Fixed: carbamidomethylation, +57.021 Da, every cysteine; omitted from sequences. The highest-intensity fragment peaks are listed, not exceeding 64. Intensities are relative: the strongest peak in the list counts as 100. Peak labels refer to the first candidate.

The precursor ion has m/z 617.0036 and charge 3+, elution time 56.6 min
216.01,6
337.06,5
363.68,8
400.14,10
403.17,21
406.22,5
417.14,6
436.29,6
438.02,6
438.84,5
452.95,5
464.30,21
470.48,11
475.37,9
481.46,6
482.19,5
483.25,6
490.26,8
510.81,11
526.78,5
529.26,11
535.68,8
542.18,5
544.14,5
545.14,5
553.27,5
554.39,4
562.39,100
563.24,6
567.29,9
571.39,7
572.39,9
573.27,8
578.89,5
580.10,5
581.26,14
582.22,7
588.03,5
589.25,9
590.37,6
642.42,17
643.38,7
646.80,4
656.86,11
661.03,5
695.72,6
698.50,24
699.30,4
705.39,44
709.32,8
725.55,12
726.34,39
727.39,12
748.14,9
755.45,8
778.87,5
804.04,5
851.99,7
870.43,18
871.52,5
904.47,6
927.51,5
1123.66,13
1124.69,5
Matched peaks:
| m/z | ion |
|---|---|
| 216.01 | a2 |
| 363.68 | b7(2+) |
| 400.14 | y4 |
| 490.26 | b10(2+) |
| 529.26 | y5 |
| 562.39 | y11(2+) |
| 581.26 | b6-NH3 |
| 582.22 | b6-NH3 isotope |
| 642.42 | y6 |
| 643.38 | y6 isotope |
| 661.03 | b13(2+) |
| 709.32 | b7-NH3 |
| 725.55 | b14(2+) |
| 726.34 | b7 |
| 727.39 | b7 isotope |
| 755.45 | y7 |
| 851.99 | b17(2+) |
| 870.43 | y8 |
| 871.52 | y8 isotope |
| 1123.66 | y11 |
| 1124.69 | y11 isotope |
Proposed peptide: DKSGPLQPGVDIIEGPVK, probability 90%
PTMs: none | Molecular formula: C82H137N21O27 | Calculated mass: 1847.9993 Da | Precursor error: -5.6 ppm | Intensity explained: 47% | Backbone bonds with an ion: 7 of 17 | Observed mass: 1847.989 Da | Order not fixed by the main ion series: D1-Q7, P8-V10, G15-V17

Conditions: Digestion was done with trypsin. MS instrument: LTQ Orbitrap Elite | fragmentation: CID. Fragment m/z values are accurate only to about 0.5.